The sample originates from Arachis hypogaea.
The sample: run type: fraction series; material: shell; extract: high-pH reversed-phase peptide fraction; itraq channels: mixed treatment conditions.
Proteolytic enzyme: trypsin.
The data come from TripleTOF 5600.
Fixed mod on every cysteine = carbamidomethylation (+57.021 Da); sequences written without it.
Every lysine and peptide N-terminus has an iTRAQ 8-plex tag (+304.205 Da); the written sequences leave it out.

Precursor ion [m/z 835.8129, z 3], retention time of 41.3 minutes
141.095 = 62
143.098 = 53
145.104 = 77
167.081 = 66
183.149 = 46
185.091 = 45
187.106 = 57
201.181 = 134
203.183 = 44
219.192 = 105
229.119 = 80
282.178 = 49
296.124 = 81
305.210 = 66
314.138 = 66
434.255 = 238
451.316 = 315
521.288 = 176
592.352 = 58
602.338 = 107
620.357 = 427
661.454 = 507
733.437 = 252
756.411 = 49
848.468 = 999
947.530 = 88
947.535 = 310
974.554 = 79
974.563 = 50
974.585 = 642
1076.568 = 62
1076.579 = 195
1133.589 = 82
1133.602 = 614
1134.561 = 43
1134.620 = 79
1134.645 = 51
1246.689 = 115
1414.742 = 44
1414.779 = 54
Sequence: ESVIDVEGLVSVPSEPIK
Match probability: 0.99
Mods: only the fixed ones
Chemical formula: C98[13C]14H189N25[15N]2O36
Calculated monoisotopic mass: 2504.4199 Da
Precursor error: -1.2 ppm
Share of listed intensity explained: 79%
Measured neutral mass: 2504.417 Da
Order not shown by the fragments: V10-V12, P13-E15, P16-I17
Marked peaks:
141.095 = 62 "unknown"
143.098 = 53 "unknown"
145.104 = 77 "unknown"
167.081 = 66 "internal-PS-H2O"
183.149 = 46 "unknown"
185.091 = 45 "internal-PS"
187.106 = 57 "internal-SV"
201.181 = 134 "unknown"
203.183 = 44 "unknown"
219.192 = 105 "unknown"
229.119 = 80 "internal-ID"
282.178 = 49 "unknown"
296.124 = 81 "internal-PSE-H2O"
305.210 = 66 "unknown"
314.138 = 66 "internal-PSE"
434.255 = 238 "b1"
451.316 = 315 "y1"
521.288 = 176 "b2"
592.352 = 58 "unknown"
602.338 = 107 "unknown"
620.357 = 427 "b3"
661.454 = 507 "y3"
733.437 = 252 "b4"
756.411 = 49 "unknown"
848.468 = 999 "b5"
947.530 = 88 "unknown"
947.535 = 310 "b6"
974.554 = 79 "unknown"
974.563 = 50 "unknown"
974.585 = 642 "y6"
1076.568 = 62 "unknown"
1076.579 = 195 "b7"
1133.589 = 82 "unknown"
1133.602 = 614 "b8"
1134.561 = 43 "unknown"
1134.620 = 79 "unknown"
1134.645 = 51 "unknown"
1246.689 = 115 "b9"
1414.742 = 44 "unknown"
1414.779 = 54 "b11-H2O"